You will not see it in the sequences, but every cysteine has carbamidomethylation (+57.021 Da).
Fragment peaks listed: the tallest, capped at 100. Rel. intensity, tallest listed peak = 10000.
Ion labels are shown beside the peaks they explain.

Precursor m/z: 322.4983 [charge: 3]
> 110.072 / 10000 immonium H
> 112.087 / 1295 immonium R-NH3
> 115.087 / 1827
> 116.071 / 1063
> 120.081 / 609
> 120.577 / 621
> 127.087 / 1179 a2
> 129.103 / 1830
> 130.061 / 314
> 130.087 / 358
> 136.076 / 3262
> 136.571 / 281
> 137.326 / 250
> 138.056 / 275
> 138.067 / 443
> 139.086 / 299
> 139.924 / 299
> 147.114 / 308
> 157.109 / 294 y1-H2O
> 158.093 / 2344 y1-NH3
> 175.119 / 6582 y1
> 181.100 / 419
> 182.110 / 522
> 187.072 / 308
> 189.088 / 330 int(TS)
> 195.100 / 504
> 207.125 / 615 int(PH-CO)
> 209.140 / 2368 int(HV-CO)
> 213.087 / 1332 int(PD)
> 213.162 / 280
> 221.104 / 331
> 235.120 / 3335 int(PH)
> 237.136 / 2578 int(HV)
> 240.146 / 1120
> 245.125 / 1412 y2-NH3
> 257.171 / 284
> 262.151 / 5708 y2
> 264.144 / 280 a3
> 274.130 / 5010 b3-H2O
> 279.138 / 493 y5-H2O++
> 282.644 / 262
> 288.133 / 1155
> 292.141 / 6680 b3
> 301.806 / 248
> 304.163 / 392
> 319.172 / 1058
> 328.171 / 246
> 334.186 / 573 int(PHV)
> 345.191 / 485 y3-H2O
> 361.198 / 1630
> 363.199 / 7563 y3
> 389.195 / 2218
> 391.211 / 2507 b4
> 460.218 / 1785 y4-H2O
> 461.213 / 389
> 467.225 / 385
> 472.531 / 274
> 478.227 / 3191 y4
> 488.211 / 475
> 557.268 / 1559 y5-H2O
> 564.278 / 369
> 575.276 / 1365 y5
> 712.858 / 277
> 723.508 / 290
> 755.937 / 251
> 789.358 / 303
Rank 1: GPHVPDTSR (99%)
Mods: none
Molecular formula: C40H64N14O14
Precursor error: +0.4 ppm
Share of listed intensity explained: 73%
Protein: threonine--tRNA ligase (NCU02380, V5IKE8)
Position in protein: 262-270
Species: Neurospora crassa
Order taken from the database: G1-H3

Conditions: Organism of origin: Neurospora crassa. Experimental condition: strain: FGSC 2489; genotype: wild type; medium: Vogel's salts, pre-grown on 2% sucrose; treatment: D-galacturonic acid + L-rhamnose; dose: 1 mM each; time: 2 minute. The enzyme used for digestion was trypsin. Instrument | Q Exactive.